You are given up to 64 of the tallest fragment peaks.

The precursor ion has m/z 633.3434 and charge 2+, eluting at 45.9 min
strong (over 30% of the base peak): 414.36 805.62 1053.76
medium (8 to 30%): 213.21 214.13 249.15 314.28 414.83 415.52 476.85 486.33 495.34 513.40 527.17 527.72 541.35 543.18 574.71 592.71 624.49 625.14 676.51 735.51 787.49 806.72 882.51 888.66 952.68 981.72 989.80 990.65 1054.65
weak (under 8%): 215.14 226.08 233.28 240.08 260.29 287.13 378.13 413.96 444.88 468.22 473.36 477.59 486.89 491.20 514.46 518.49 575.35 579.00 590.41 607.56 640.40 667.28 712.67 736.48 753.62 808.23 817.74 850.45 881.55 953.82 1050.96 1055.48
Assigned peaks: y2 = 260.29, y4 = 414.36, y5 = 513.40, y6 = 676.51, y7 = 805.62, y8 = 952.68, y8++ = 476.85, y9 = 1053.76, b2 = 213.21, b3 = 314.28, b5 = 590.41, y7-H2O = 787.49, b6-H2O = 735.51, precursor-H2O++ = 624.49, y5 M+1 = 514.46, b6-H2O M+1 = 736.48, y7 M+1 = 806.72, y8 M+1 = 953.82, y9 M+1 = 1054.65
Proposed peptides:
1. VLTM[Oxidation]EYVPGIK, 0.99
PTMs: oxidation on M4 | Chemical formula: C58H96N12O17S | Theoretical neutral mass: 1264.6737 Da | Precursor mass error: -1.2 ppm | Intensity explained: 51% | Bond coverage: 7 of 10 | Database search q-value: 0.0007 | Stretches of unproven order: V1-L2, P8-G9, I10-K11

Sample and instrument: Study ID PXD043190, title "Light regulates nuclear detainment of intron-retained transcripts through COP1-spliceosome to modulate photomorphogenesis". Taxonomy: Arabidopsis thaliana. Digest: trypsin. Acquisition: HCD on Orbitrap Fusion. MS2 resolution: low (0.5 m/z tolerance).